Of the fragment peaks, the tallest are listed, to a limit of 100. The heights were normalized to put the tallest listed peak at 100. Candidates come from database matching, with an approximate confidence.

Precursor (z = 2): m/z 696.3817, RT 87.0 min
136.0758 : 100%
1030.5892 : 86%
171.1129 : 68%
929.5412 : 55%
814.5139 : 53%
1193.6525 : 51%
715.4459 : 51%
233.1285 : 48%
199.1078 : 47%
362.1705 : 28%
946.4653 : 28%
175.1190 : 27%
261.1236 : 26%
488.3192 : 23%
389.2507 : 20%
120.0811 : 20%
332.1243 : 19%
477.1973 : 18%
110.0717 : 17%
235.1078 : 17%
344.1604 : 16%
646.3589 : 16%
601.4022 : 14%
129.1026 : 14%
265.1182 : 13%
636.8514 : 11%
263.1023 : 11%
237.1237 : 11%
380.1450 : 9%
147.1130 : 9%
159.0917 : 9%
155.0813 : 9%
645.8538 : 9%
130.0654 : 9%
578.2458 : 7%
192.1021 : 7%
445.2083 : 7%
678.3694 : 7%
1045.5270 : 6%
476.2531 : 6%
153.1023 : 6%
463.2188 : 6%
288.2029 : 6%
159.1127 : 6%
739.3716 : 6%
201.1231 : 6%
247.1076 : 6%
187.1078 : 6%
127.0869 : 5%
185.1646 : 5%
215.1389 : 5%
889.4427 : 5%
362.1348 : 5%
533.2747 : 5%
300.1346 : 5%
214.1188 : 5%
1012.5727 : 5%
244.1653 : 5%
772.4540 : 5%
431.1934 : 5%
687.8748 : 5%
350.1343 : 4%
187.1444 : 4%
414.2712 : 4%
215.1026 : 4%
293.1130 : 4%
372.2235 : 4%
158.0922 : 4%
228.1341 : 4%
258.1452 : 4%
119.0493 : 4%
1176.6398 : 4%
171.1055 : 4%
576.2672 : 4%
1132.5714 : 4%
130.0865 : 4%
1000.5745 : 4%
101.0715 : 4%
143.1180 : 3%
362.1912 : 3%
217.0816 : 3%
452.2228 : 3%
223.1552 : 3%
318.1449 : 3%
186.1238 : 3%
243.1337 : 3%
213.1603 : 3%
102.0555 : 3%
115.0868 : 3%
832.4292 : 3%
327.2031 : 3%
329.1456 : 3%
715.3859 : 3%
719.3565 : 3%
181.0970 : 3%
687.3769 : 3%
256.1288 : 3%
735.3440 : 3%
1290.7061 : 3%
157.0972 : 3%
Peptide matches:
1) TPYTDVNLVTIR	99%
Modified residues: none; Formula: C62H102N16O20; Precursor mass error: +2.3 ppm; Intensity explained: 73%; Bond coverage: 11 of 11; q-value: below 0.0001; Observed mass: 1390.749 Da; Stretches of unproven order: none
Peak annotations: 136.0758 (Imm-Y) | 158.0922 (y(1)-NH3) | 171.1129 (a(2)) | 175.1190 (y(1)) | 181.0970 (b(2)-H2O) | 185.1646 (internal LV-CO) | 186.1238 (internal VN-CO) | 187.1078 (internal DV-CO) | 187.1444 (internal TI-CO) | 199.1078 (b(2)) | 201.1231 (internal VT) | 213.1603 (internal LV) | 214.1188 (internal VN) | 215.1026 (internal DV) | 215.1389 (internal TI) | 217.0816 (internal TD) | 228.1341 (internal NL) | 233.1285 (internal PY-CO) | 237.1237 (internal YT-CO) | 247.1076 (internal YT-H2O) | 261.1236 (internal PY) | 265.1182 (internal YT) | 288.2029 (y(2)) | 327.2031 (internal VNL) | 329.1456 (internal DVN) | 344.1604 (b(3)-H2O) | 362.1348 (internal YTD-H2O) | 362.1705 (b(3)) | 372.2235 (y(3)-NH3) | 380.1450 (internal YTD) | 389.2507 (y(3)) | 445.2083 (b(4)-H2O) | 463.2188 (b(4)) | 477.1973 (internal PYTD) | 488.3192 (y(4)) | 576.2672 (internal PYTDV) | 578.2458 (b(5)) | 601.4022 (y(5)) | 636.8514 (y(11)-H2O++) | 645.8538 (y(11)++) | 687.3769 (precursor-H2O++) | 687.8748 (precursor-H2O++ iso1) | 715.4459 (y(6)) | 814.5139 (y(7)) | 929.5412 (y(8)) | 1012.5727 (y(9)-H2O) | 1030.5892 (y(9)) | 1193.6525 (y(10)) | 1290.7061 (y(11))

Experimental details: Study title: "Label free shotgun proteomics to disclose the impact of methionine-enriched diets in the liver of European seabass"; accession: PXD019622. Sampled organism(s): Dicentrarchus labrax. Sample details: material: liver; time: 85 days of feeding. For digestion, trypsin was used. Acquisition was done on Q Exactive.